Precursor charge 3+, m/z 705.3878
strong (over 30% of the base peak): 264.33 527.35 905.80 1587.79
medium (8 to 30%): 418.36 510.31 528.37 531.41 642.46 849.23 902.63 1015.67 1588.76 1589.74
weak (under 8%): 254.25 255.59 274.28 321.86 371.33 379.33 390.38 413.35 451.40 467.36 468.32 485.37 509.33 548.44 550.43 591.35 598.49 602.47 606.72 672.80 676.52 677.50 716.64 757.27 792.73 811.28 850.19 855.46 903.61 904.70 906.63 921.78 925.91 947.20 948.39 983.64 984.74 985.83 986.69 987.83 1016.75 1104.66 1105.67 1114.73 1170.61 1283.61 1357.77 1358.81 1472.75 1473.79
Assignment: [iTRAQ8plex]-ILANGEIVQDDDPRVR (99%)
PTMs: an iTRAQ 8-plex tag on the N-terminus
Molecular formula: C83[13C]7H152N27[15N]O30
Theoretical neutral mass: 2113.1434 Da
Mass error: -0.9 ppm
Share of listed intensity explained: 66%
Bonds covered: 11 of 15
Source protein: Similar to RIKEN cDNA 2010107G23 (Predicted), isoform CRA_a (Fam241b, F7EPJ6)
Protein positions: 4-19
Precursor neutral mass: 2113.142 Da
Peak annotations:
y4++ 264.33
y4 527.35
b12 1587.79
y15++ 849.23
b12 isotope 1588.76
b6 902.63
b1 418.36
y4 isotope 528.37
b7 1015.67
y4-NH3 510.31
y5 642.46
b2 531.41
b11 1472.75
b11 isotope 1473.79
b6 isotope 903.61
b8 1114.73
y9++ 550.43
b10 1357.77
y4-H2O 509.33
y7-NH3 855.46
b3 602.47
y2 274.28
y6++ 379.33
b7 isotope 1016.75
b4 716.64
a1 390.38
y5++ 321.86
b10 isotope 1358.81
y3-NH3 413.35

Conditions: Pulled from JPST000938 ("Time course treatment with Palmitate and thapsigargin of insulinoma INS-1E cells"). The sample analysed here came from Rattus rattus. Experimental condition: material: INS-1E insulinoma cells; strain: INS-1E. The peptides result from digestion with trypsin. The measurements used LTQ Orbitrap Velos as the mass spectrometer and CID for fragmentation. Fragment masses are of low resolution, good to about 0.5 m/z.